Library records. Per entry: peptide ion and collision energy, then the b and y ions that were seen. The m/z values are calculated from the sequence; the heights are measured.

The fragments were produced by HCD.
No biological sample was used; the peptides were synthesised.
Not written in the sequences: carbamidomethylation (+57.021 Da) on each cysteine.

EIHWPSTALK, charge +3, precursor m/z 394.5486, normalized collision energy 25
147.113 48 y1
166.121 3 y3(2+)
216.644 8 y4(2+)
260.197 44 y2
308.687 10 y6(2+)
331.234 64 y3
380.193 16 b3
432.282 100 y4
470.256 14 y8(2+)
519.314 44 y5
566.272 5 b4
616.366 18 y6
663.325 1 b5
750.357 1 b6
802.446 5 y7

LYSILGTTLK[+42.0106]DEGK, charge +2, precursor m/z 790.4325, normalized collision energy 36
147.113 6 y1
204.134 22 y2
277.155 91 b2
333.177 26 y3
364.187 84 b3
448.204 57 y4
477.271 7 b4
618.309 77 y5
731.393 33 y6
832.441 29 y7
933.489 23 y8
990.510 100 y9
1103.594 55 y10
1216.678 8 y11
1303.710 17 y12
1466.774 2 y13

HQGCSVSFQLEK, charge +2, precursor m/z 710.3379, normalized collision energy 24
147.113 18 y1
266.125 82 b2
276.155 16 y2
323.146 4 b3
389.239 15 y3
452.193 2 b8(2+)
483.177 6 b4
516.222 7 b9(2+)
517.298 7 y4
549.268 2 y9(2+)
570.209 2 b5
572.764 7 b10(2+)
637.285 3 b11(2+)
641.808 44 y11(2+)
664.366 7 y5
669.277 14 b6
751.398 27 y6
756.309 8 b7
850.467 4 y7
903.378 9 b8
937.499 11 y8
1031.436 20 b9
1097.530 7 y9
1144.520 17 b10
1154.551 100 y10
1273.563 20 b11
1282.610 24 y11

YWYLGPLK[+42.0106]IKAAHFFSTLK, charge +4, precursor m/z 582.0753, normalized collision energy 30
147.113 10 y1
260.197 2 y2
350.150 56 b2
440.240 3 y7(2+)
475.758 2 y8(2+)
513.213 11 b3
548.328 34 y14(3+)
567.335 58 y15(3+)
575.324 9 y10(2+)
595.345 8 y5
605.029 23 y16(3+)
631.866 4 y11(2+)
659.384 24 y17(3+)
716.919 10 y12(2+)
742.413 10 y6
773.461 8 y13(2+)
821.988 16 y14(2+)
850.498 100 y15(2+)
879.472 3 y7
907.040 21 y16(2+)
950.509 2 y8
1021.547 7 y9
1149.641 2 y10
1262.726 2 y11

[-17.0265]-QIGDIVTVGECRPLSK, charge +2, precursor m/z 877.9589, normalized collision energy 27
147.113 7 y1
225.123 2 b2
234.145 7 y2
282.145 2 b3
397.172 71 b4
444.282 14 y4
510.256 82 b5
523.277 3 y9(2+)
573.800 21 y10(2+)
600.383 4 y5
609.324 31 b6
623.335 25 y11(2+)
679.877 34 y12(2+)
710.372 16 b7
737.390 3 y13(2+)
760.413 19 y6
765.901 8 y14(2+)
889.456 9 y7
946.477 98 y8
1045.546 42 y9
1146.594 100 y10
1245.662 38 y11
1311.636 8 b12
1521.773 4 b14